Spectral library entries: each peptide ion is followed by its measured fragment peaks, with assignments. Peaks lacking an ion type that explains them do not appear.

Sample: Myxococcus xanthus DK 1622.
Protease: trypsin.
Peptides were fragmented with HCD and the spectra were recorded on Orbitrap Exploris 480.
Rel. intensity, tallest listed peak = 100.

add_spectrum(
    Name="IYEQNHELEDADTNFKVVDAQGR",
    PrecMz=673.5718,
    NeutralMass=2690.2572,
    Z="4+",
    peak_mz=[252.109, 258.109, 265.118, 276.171, 277.155, 293.113, 360.200, 381.153, 406.198, 431.237, 436.751, 457.705, 509.210, 510.289, 546.263, 567.308, 609.323, 617.831, 636.281, 645.333, 675.345, 682.002, 710.863, 720.008, 744.401, 762.693, 768.377, 785.361, 805.716, 823.894, 832.897, 860.068, 872.496, 889.442, 914.402, 944.956, 953.962, 1019.565, 1022.498, 1027.486, 1079.516],
    i=[2, 2, 4, 4, 24, 4, 3, 2, 3, 25, 7, 6, 4, 5, 17, 5, 2, 25, 2, 35, 8, 5, 13, 7, 45, 9, 17, 2, 70, 3, 14, 100, 17, 14, 6, 3, 11, 6, 7, 3, 4],
    annotation=["NH internal", "EQ internal", "YE-CO internal", "FK internal", "b2", "YE internal", "y3", "NHE internal", "b3", "y4", "y8++", "b7++", "EQNH internal", "y9++", "y5", "y10++", "y11-NH3++", "y11++", "b10++", "y6", "y12++", "y18+++", "y13++", "y19+++", "y7", "y20+++", "y14++", "b6", "y21+++", "y15-H2O++", "y15++", "y22+++", "y8", "y16++", "b7", "y17-H2O++", "y17++", "y9", "y18++", "b8", "y19++"]
)
How sure: 0.99

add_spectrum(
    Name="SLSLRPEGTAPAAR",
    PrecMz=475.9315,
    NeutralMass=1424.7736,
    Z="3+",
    peak_mz=[317.194, 357.225, 414.246, 435.230, 485.282, 504.765, 513.278, 569.820, 604.330, 613.336, 643.352, 669.876, 869.445, 923.493, 941.504],
    i=[2, 3, 11, 1, 2, 2, 3, 8, 5, 100, 3, 3, 7, 1, 2],
    annotation=["y3", "SLR internal", "y4", "y9++", "y5", "y10-NH3++", "y10++", "y11++", "y12-H2O++", "y12++", "y7", "y13++", "y9", "b9-H2O", "b9"]
)
How sure: 0.99